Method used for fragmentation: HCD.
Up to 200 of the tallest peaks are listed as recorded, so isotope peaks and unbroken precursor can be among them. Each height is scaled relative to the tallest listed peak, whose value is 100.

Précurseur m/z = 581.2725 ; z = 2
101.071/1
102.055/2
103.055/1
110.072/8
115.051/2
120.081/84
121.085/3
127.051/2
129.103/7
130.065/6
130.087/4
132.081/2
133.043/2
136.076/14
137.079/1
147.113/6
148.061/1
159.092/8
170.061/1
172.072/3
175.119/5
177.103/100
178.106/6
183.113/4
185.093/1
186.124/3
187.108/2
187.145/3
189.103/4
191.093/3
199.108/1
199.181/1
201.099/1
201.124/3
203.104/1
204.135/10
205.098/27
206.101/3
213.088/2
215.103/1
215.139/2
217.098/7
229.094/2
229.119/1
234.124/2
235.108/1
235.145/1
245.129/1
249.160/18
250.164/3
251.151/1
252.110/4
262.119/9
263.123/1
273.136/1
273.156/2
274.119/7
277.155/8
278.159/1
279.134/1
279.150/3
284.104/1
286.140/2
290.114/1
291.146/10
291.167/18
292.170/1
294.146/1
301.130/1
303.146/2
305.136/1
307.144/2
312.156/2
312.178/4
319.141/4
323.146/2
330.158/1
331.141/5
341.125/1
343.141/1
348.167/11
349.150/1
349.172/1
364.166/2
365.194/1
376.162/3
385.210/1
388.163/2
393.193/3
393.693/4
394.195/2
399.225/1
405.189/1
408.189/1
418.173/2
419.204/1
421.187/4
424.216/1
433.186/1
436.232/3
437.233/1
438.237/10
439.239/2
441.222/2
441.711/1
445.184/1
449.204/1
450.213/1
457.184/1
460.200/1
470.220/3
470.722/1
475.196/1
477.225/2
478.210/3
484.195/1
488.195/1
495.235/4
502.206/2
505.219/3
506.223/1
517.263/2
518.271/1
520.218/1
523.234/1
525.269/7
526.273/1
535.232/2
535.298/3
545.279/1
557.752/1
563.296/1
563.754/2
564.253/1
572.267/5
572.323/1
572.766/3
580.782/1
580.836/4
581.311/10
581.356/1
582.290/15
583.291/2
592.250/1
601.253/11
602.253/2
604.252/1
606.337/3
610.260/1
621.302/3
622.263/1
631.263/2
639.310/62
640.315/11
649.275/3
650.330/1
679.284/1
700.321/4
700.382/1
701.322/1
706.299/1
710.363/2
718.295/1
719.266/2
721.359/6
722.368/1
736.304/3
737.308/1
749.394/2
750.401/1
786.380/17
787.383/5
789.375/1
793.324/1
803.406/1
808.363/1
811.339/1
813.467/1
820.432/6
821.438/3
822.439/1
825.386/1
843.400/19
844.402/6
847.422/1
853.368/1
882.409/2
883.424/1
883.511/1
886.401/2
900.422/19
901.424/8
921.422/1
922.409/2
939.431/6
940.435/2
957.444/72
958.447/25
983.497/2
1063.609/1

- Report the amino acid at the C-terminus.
  Lysine (K).

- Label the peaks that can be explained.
  y1 +K	147.113
y2 +G	204.135
y3 +S	291.167
y4 +F	438.237
y5 +S	525.269
y7 +GG	639.310
y8 +F	786.380
y8²⁺	393.693
y9 +G	843.400
y10 +G	900.422
y11 +G	957.444
b2 +GF	205.098
b3 +G	262.119
b4 +G	319.141
b5 +G	376.162
b6 +F	523.234
y1-H2O	129.103
y1-NH3	130.087
y2-H2O	186.124
y2-NH3	187.108
y3-H2O	273.156
y7-H2O	621.302
y9-H2O	825.386
y10-H2O	882.409
y10-H2O²⁺	441.711
y11-H2O	939.431
y11-H2O²⁺	470.220
b4-H2O	301.130
b6-H2O	505.219
b9-H2O	706.299
b10-H2O	853.368
a2	177.103
a3	234.124
a4	291.146
a5	348.167
a6	495.235
precursor-H2O²⁺	572.267
int(GG)	115.051
int(GGG)	172.072
int(SF-H2O)	217.098
int(SF)	235.108
int(FGGS)	349.150
imm. F	120.081
imm. F 13C	121.085
a2 13C	178.106
b2 13C	206.101
b3 13C	263.123
y3 13C	292.170
a5 13C	349.172
y8²⁺ 13C	394.195
y4 13C	439.239
y11-H2O²⁺ 13C	470.722
b6-H2O 13C	506.223
y5 13C	526.273
precursor-H2O²⁺ 13C	572.766
y7 13C	640.315
y8 13C	787.383
y9 13C	844.402
y10 13C	901.424
y11-H2O 13C	940.435
y11 13C	958.447

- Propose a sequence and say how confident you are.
  GFGGGFGGSFSGK
How sure: 99%
Other candidates: none

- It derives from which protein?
  Keratin, type II cytoskeletal 4 (KRT4, P19013), residues 84 to 96.

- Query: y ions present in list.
  y1, y2, y3, y4, y5, y7, y8, y9, y10 and y11.

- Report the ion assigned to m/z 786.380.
  The identity of the m/z 786.380 peak is y8: the last 8 residues (FGGSFSGK), charge 1+.

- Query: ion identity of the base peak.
  The ion a2 accounts for m/z 177.103: the first 2 residues (GF), charge 1+, minus CO.